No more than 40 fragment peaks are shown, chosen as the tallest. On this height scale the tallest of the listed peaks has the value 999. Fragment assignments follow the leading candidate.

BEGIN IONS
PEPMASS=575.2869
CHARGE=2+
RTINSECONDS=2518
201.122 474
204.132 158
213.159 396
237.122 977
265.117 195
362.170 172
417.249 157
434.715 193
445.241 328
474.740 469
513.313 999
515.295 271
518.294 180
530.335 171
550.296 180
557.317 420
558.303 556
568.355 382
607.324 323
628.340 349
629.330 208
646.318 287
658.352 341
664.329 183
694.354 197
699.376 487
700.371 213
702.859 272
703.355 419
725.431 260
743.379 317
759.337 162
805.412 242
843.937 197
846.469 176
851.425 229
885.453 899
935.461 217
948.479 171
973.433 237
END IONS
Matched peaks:
y4	513.313
y5	628.340
y6	699.376
y7	885.453
b2	265.117
y7-NH3++	434.715
a2	237.122
Assignment: TYWADPQLR (near certain, 99%)
Theoretical neutral mass: 1148.5615 Da
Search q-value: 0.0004
From protein: 2-hydroxyacid dehydrogenase (PHATRDRAFT_48946, B7G8Z0)
Location: 46-54
Order not fixed by the main ion series: T1-Y2, P6-R9

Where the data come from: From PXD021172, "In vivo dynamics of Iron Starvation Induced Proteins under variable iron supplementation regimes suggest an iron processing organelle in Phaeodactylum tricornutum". organism=Phaeodactylum tricornutum. Conditions of this sample: material: cells. enzyme=trypsin. The peptides were measured on Q Exactive Plus.